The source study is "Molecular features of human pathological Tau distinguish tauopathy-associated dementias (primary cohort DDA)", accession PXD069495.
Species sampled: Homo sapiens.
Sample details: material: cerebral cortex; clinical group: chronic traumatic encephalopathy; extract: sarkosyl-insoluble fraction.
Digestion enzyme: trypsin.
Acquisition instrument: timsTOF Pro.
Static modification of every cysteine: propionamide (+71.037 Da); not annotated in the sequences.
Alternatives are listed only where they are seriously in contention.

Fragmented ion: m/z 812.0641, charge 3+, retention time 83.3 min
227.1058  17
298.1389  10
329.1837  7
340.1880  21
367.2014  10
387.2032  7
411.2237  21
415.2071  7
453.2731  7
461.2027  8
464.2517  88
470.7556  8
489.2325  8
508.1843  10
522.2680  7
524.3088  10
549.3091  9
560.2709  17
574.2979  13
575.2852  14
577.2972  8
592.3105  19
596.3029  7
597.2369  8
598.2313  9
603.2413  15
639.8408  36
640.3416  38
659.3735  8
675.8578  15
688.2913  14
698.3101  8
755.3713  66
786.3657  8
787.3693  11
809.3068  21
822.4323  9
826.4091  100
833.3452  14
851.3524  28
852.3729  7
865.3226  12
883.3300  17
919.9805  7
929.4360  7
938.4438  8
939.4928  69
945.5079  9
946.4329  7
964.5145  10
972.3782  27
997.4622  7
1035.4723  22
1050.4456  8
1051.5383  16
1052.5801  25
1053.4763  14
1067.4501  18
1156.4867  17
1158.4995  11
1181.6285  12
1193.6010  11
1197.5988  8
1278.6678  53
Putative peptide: TFCGTP[Oxidation]DYIAPEIIAYQPYGK - unlikely, 35%; or something else - likely, 65%
Measured neutral mass: 2433.170 Da
Fragment matches:
227.1058  17 <unassigned>
298.1389  10 <internal-APE>
329.1837  7 <unassigned>
340.1880  21 <internal-PEI>
367.2014  10 <y3>
387.2032  7 <unassigned>
411.2237  21 <internal-IAPE>
415.2071  7 <unassigned>
453.2731  7 <internal-PEII>
461.2027  8 <unassigned>
464.2517  88 <y4>
470.7556  8 <unassigned>
489.2325  8 <unassigned>
508.1843  10 <unassigned>
522.2680  7 <unassigned>
524.3088  10 <internal-PEIIA>
549.3091  9 <unassigned>
560.2709  17 <unassigned>
574.2979  13 <unassigned>
575.2852  14 <y5-17>
577.2972  8 <unassigned>
592.3105  19 <y5>
596.3029  7 <unassigned>
597.2369  8 <unassigned>
598.2313  9 <unassigned>
603.2413  15 <unassigned>
639.8408  36 <y11^2+>
640.3416  38 <y11^2+ 13C>
659.3735  8 <unassigned>
675.8578  15 <unassigned>
688.2913  14 <unassigned>
698.3101  8 <unassigned>
755.3713  66 <y6>
786.3657  8 <unassigned>
787.3693  11 <unassigned>
809.3068  21 <b7>
822.4323  9 <unassigned>
826.4091  100 <y7>
833.3452  14 <unassigned>
851.3524  28 <unassigned>
852.3729  7 <unassigned>
865.3226  12 <unassigned>
883.3300  17 <unassigned>
919.9805  7 <unassigned>
929.4360  7 <unassigned>
938.4438  8 <unassigned>
939.4928  69 <y8>
945.5079  9 <unassigned>
946.4329  7 <unassigned>
964.5145  10 <unassigned>
972.3782  27 <b8>
997.4622  7 <unassigned>
1035.4723  22 <unassigned>
1050.4456  8 <unassigned>
1051.5383  16 <unassigned>
1052.5801  25 <y9>
1053.4763  14 <unassigned>
1067.4501  18 <b9-18>
1156.4867  17 <b10>
1158.4995  11 <unassigned>
1181.6285  12 <y10>
1193.6010  11 <unassigned>
1197.5988  8 <unassigned>
1278.6678  53 <y11>